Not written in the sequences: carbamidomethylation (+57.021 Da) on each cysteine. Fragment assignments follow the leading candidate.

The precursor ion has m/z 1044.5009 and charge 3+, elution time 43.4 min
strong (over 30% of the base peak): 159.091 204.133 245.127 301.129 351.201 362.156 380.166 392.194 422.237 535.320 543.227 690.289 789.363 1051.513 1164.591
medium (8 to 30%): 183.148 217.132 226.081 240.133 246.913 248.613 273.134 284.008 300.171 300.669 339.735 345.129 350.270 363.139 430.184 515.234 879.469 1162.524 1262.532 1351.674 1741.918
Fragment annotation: y2 +GK (204.133), y3 +F (351.201), y4 +A (422.237), y5 +L (535.320), y8 +TGW (879.469), y10 +GD (1051.513), y11 +L (1164.591), b3 +NQH (380.166), b4 +Y (543.227), b5 +F (690.289), b6 +V (789.363), b10 (1262.532), b2-17 (226.081), b3-18 (362.156), b3-17 (363.139), a4 (515.234), internal PF-28 (217.132), internal PF (245.127), internal HY-28 (273.134), internal WL (300.171), internal HY (301.129), internal PFF (392.194), Imm-W (159.091)
Call: NQHYFVTENEKPFFWLGDTGWLAFGK
Conf.: probable
Modifications: none | Elemental formula: C151H203N35O39 | Theoretical neutral mass: 3130.4977 Da | Cleavages seen: 12 of 25 | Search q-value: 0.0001 | Protein: DUF4038 domain-containing protein (Fjoh_4089, A5FCH7) | Protein positions: 41-66 | Residues the ladder does not order: N1-H3, T7-E10, K11-W15, G17-D18, T19-W21, G25-K26

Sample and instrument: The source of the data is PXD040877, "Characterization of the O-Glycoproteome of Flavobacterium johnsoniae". Species: Flavobacterium johnsoniae UW101. Sample details: strain: UW101; material: soluble fraction; extract: SDS-PAGE gel bands, trypsin digest. Digestion protease: trypsin. Acquisition was done on Orbitrap Fusion Lumos.